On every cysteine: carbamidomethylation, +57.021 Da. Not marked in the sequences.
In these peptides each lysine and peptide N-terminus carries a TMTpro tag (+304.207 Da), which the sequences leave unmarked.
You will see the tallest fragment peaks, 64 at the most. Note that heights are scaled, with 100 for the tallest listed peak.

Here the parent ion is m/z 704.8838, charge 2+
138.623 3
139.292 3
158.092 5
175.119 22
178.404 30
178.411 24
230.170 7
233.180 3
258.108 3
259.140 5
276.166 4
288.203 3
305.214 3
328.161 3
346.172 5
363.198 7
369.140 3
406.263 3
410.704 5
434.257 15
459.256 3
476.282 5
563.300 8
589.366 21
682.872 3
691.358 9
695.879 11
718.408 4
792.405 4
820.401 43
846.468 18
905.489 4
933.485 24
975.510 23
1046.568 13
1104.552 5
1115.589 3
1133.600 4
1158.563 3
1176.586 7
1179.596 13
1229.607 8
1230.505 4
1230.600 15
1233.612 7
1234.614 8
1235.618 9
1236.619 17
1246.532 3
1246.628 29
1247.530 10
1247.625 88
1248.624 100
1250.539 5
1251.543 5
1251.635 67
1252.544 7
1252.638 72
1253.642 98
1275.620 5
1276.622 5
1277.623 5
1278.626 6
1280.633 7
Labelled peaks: y1 = 175.119, y2 = 276.166, y3 = 363.198, y4 = 476.282, y5 = 589.366, y6 = 718.408, y7 = 846.468, y8 = 975.510, b1 = 434.257, b2 = 563.300, b3 = 691.358, b4 = 820.401, b5 = 933.485, b6 = 1046.568, b7 = 1133.600, y1-NH3 = 158.092, y2-NH3 = 259.140, y3-NH3 = 346.172, y4-NH3 = 459.256, b7-H2O = 1115.589, a1 = 406.263, a4 = 792.405, a5 = 905.489, p-H2O(2+) = 695.879, intact tag = 305.214
Proposed sequence: EEQEILSTR
Estimated confidence: 99%
PTMs: only the fixed ones
Calculated mass: 1407.7530 Da
Precursor error: +0.0 ppm
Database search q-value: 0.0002
Protein match: Histone acetyltransferase KAT6B (KAT6B, Q8WYB5)
Residues: 1021-1029
Order not shown by the fragments: none

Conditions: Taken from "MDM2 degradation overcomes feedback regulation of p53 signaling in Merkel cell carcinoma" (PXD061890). The sample was obtained from Homo sapiens. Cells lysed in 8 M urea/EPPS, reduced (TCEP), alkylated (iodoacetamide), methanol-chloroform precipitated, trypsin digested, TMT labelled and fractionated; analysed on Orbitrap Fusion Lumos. The protein sample was treated with trypsin for digestion. Fragmentation: HCD; instrument: Orbitrap Fusion Lumos.